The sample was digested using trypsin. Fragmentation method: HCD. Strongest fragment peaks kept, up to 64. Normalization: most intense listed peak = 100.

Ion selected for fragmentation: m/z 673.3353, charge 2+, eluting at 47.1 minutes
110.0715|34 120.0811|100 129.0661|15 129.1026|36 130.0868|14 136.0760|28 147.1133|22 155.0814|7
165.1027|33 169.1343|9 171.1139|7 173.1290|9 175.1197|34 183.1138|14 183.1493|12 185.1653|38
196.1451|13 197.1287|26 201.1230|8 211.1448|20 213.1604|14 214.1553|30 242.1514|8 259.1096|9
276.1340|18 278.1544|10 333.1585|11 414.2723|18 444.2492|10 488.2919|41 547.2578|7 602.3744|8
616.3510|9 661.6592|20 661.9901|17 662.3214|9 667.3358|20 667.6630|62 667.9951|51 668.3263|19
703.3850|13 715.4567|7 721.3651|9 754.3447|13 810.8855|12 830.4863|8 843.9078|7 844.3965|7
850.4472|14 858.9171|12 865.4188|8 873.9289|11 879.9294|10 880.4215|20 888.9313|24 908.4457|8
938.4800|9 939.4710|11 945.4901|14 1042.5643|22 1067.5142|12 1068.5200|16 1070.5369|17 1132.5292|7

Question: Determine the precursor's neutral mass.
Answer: Computed: 1344.656 Da. Method: (m/z − 1.00728) × 2.

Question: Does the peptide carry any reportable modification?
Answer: No reportable modification.

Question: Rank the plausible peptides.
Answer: FQGYFSGAPLMK (99%)

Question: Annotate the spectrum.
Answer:
Imm-F: 120.0811
y1-18: 129.1026
y1-17: 130.0868
Imm-Y: 136.0760
y1: 147.1133
b2-17: 259.1096
b2: 276.1340
y2: 278.1544
b3: 333.1585
y4: 488.2919
y6: 616.3510
y7: 703.3850
y8: 850.4472
b10: 1068.5200
y10: 1070.5369

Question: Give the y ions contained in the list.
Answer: y1, y2, y4, y6, y7, y8 and y10.

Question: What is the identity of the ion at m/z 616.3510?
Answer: Ion: y6. m/z: 616.3510. Corresponds to the last 6 residues (GAPLMK), charge 1+.

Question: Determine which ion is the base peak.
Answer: The peak at m/z 120.0811 is the ion Imm-F, which here means the immonium ion of phenylalanine.